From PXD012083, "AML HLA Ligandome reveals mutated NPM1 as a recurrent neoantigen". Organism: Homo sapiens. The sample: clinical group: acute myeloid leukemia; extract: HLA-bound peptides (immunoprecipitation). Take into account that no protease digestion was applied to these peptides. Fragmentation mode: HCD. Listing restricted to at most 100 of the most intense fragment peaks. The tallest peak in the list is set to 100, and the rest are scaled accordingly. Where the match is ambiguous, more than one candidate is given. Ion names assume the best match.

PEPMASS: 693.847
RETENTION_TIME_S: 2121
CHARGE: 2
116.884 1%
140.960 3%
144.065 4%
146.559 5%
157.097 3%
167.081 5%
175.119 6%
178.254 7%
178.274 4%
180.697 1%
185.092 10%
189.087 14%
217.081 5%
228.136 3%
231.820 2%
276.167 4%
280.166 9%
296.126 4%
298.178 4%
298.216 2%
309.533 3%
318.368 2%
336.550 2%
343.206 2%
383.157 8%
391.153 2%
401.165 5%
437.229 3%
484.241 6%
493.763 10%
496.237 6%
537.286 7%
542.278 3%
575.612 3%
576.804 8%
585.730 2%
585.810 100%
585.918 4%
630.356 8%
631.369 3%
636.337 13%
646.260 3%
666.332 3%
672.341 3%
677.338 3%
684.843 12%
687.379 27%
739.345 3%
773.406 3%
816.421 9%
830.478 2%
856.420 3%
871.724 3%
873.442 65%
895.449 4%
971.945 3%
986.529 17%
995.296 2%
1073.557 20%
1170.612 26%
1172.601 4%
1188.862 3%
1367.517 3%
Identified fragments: 157.10 int PS-CO, 167.08 int PS-H2O, 175.12 y(1), 185.09 int PS, 189.09 a(2), 217.08 b(2), 276.17 y(2), 280.17 int PSL-H2O, 296.13 b(3)-H2O, 298.18 int PSL, 383.16 b(4)-H2O, 401.17 b(4), 437.23 y(8)²⁺, 484.24 int PSLGE, 493.76 y(9)²⁺, 496.24 b(5)-H2O, 537.29 y(10)²⁺, 576.80 y(11)-H2O²⁺, 585.81 y(11)²⁺, 630.36 y(5), 636.34 y(12)²⁺, 684.84 p-H2O²⁺, 687.38 y(6), 816.42 y(7), 856.42 y(8)-NH3, 873.44 y(8), 986.53 y(9), 1073.56 y(10), 1170.61 y(11)
Likeliest peptide: DTPSLGEGPEKTR
Est. probability: 99%
Modified residues: none; Elemental formula: C57H95N17O23; Bonds covered: 10 of 12; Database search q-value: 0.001; From protein: Syntaxin-binding protein 2 (STXBP2, Q15833); Protein positions: 215-227